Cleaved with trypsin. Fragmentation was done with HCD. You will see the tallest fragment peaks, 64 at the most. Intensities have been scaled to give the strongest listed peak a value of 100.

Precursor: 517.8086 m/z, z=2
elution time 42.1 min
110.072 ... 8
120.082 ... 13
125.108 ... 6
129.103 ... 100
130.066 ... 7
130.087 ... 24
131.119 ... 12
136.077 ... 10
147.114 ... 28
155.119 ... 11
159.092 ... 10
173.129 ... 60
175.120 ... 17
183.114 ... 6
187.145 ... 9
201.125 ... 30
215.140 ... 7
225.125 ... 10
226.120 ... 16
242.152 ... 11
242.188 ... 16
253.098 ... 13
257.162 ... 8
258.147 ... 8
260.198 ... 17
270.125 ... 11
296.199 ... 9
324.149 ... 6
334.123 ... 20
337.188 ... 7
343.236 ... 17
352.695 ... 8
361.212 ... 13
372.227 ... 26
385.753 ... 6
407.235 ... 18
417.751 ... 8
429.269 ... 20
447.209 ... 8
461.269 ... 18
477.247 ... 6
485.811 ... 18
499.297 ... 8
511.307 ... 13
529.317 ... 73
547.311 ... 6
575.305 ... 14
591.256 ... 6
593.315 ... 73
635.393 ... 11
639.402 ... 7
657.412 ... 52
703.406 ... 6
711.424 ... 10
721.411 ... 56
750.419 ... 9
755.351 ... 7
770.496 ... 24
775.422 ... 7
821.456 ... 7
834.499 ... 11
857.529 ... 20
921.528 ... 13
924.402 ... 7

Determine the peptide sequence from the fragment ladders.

Precursor m/z = 517.8086, charge = 2+, neutral mass = 1033.603 Da.

With water plus a proton (19.018) as the starting point, the y ladder from the C-terminus reads:
y1 147.114: +128.096 = K
y2 260.198: +113.084 = L/I
y3 407.235: +147.037 = M(+15.99)
y4 593.315: +186.080 = W
y5 721.411: +128.096 = K
y6 834.499: +113.088 = L/I
y7 921.528: +87.029 = S
Final y -> MH+: 113.08 = L/I

b ladder (N-terminus first), start = proton (1.007):
b2 201.125: +200.118 = perhaps L/I + S, or T + V (order unknown)
b(n) 775.422: +574.297 = an unassigned stretch
End of the b ladder to MH+ - H2O: 241.18 = perhaps K + L/I (order unknown)

Result: LSIKWM(+15.99)IK, 1033.599 Da (calculated). The masses do not tell L from I, so that choice is not read from the ladders.

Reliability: 99%
Marked peaks:
- 147.114: y1
- 260.198: y2
- 407.235: y3
- 593.315: y4
- 721.411: y5
- 361.212: y5^2
- 834.499: y6
- 417.751: y6^2
- 921.528: y7
- 461.269: y7^2
- 201.125: b2
- 775.422: b6
- 129.103: y1-18
- 130.087: y1-17
- 242.188: y2-18
- 343.236: y3-64
- 529.317: y4-64
- 575.305: y4-18
- 657.412: y5-64
- 352.695: y5-17^2
- 770.496: y6-64
- 385.753: y6-64^2
- 857.529: y7-64
- 429.269: y7-64^2
- 183.114: b2-18
- 296.199: b3-18
- 711.424: b6-64
- 173.129: a2
- 485.811: parent-64^2
- 447.209: internal WM(+15.99)I
- 159.092: imm. W